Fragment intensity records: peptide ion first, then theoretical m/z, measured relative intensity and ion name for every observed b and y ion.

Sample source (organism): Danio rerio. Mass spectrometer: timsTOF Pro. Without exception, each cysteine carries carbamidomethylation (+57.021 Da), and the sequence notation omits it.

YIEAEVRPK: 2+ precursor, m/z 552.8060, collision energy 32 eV
```text
828.46|100.0 (y7)
699.41|69.9 (y6)
277.15|41.4 (b2)
406.20|35.4 (b3)
499.34|32.2 (y4)
628.38|26.6 (y5)
941.54|17.1 (y8)
400.27|15.5 (y3)
244.17|12.3 (y2)
861.45|11.5 (b7)
606.28|4.6 (b5)
477.23|3.8 (b4)
```

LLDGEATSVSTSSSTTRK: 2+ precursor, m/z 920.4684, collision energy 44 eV
```text
342.20|100.0 (b3)
599.30|81.4 (b6)
787.38|72.1 (b8)
303.21|70.9 (y2)
700.35|60.4 (b7)
954.49|47.7 (y9)
404.26|45.3 (y3)
592.34|44.2 (y5)
766.41|44.2 (y7)
1053.55|36.0 (y10)
399.22|34.9 (b4)
1312.67|30.2 (y13)
227.18|22.1 (b2)
679.37|22.1 (y6)
867.45|16.3 (y8)
528.27|14.0 (b5)
886.45|12.8 (b9)
1241.63|12.8 (y12)
505.31|10.5 (y4)
```

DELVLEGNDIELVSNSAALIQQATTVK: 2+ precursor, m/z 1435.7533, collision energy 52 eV
```text
699.36|100.0 (b6)
519.31|95.4 (y5)
457.23|88.4 (b4)
347.23|79.1 (y3)
1072.64|72.1 (y10)
647.37|60.4 (y6)
1098.53|60.4 (b10)
245.08|55.8 (b2)
358.16|51.2 (b3)
756.38|46.5 (b7)
1530.85|46.5 (y15)
888.51|23.3 (y8)
775.43|20.9 (y7)
```

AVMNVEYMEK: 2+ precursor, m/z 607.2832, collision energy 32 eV
```text
699.30|100.0 (y5)
570.26|91.3 (y4)
1043.45|91.3 (y8)
912.41|80.0 (y7)
798.37|78.3 (y6)
407.20|66.9 (y3)
416.20|50.4 (b4)
1142.52|20.0 (y9)
515.26|8.7 (b5)
644.31|8.7 (b6)
276.16|7.8 (y2)
```

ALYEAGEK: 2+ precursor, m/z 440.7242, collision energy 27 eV
```text
404.21|100.0 (y4)
696.32|75.2 (y6)
333.18|71.4 (y3)
533.26|68.6 (y5)
276.16|33.3 (y2)
809.40|24.8 (y7)
348.19|9.5 (b3)
```

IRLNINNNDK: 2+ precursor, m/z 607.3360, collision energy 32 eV
```text
497.32|100.0 (b4)
831.40|59.1 (y7)
724.45|51.8 (b6)
604.27|50.9 (y5)
952.53|45.5 (b8)
610.40|40.9 (b5)
490.23|31.8 (y4)
944.48|30.0 (y8)
376.18|18.2 (y3)
838.49|18.2 (b7)
1067.56|10.0 (b9)
```

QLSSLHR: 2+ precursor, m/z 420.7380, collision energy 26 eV
```text
599.33|100.0 (y5)
512.29|73.4 (y4)
712.41|54.7 (y6)
425.26|48.2 (y3)
312.18|41.0 (y2)
329.18|30.2 (b3)
416.21|20.9 (b4)
666.36|7.9 (b6)
```

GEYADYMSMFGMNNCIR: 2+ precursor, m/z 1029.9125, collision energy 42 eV
```text
699.26|100.0 (b6)
864.38|100.0 (y7)
676.32|97.5 (y5)
1252.46|97.5 (b11)
917.33|92.5 (b8)
350.13|70.0 (b3)
421.17|52.5 (b4)
448.23|45.0 (y3)
1011.45|30.0 (y8)
536.20|22.5 (b5)
562.28|22.5 (y4)
1142.49|22.5 (y9)
```

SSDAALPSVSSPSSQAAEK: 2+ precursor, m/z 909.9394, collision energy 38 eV
```text
545.26|100.0 (b6)
432.17|75.5 (b5)
418.23|47.4 (y4)
1002.47|37.8 (b11)
290.10|31.9 (b3)
361.14|30.4 (b4)
642.31|29.6 (b7)
1274.62|25.9 (y13)
633.32|23.7 (y6)
729.34|23.0 (b8)
817.41|22.2 (y8)
915.44|20.0 (b10)
1090.54|20.0 (y11)
904.44|17.8 (y9)
1177.57|14.8 (y12)
347.19|14.1 (y3)
991.47|9.6 (y10)
828.41|7.4 (b9)
1387.71|6.7 (y14)
```

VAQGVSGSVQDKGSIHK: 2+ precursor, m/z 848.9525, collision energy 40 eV
```text
484.29|100.0 (y4)
356.19|89.8 (b4)
284.17|86.4 (y2)
785.42|80.7 (b9)
542.29|76.1 (b6)
784.43|76.1 (y7)
541.31|64.8 (y5)
455.26|62.5 (b5)
686.35|61.4 (b8)
669.40|60.2 (y6)
599.31|55.7 (b7)
1011.56|53.4 (y9)
397.26|50.0 (y3)
1155.61|46.6 (y11)
299.17|39.8 (b3)
1098.59|38.6 (y10)
1242.64|33.0 (y12)
1341.71|29.5 (y13)
1398.73|27.3 (y14)
1156.60|25.0 (b12)
912.49|23.9 (y8)
1028.50|21.6 (b11)
1413.73|13.6 (b15)
913.47|11.4 (b10)
```

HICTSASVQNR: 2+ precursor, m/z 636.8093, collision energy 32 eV
```text
1022.47|100.0 (y9)
761.39|50.0 (y7)
603.32|32.6 (y5)
251.15|30.7 (b2)
289.16|28.8 (y2)
862.44|25.6 (y8)
516.29|19.6 (y4)
670.30|16.1 (b6)
674.36|16.1 (y6)
411.18|15.8 (b3)
1135.55|13.3 (y10)
599.26|13.0 (b5)
417.22|11.1 (y3)
1098.50|10.8 (b10)
757.33|7.6 (b7)
856.40|6.6 (b8)
512.23|6.3 (b4)
```

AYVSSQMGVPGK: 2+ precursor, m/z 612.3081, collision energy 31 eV
```text
301.19|100.0 (y3)
890.44|86.8 (y9)
421.21|57.2 (b4)
400.26|48.4 (y4)
989.51|36.5 (y10)
235.11|35.2 (b2)
588.32|33.3 (y6)
334.18|32.7 (b3)
204.13|30.8 (y2)
457.28|27.1 (y5)
803.41|26.4 (y8)
824.36|17.6 (b8)
767.34|14.5 (b7)
716.38|13.2 (y7)
636.30|11.3 (b6)
508.24|8.2 (b5)
923.43|6.3 (b9)
```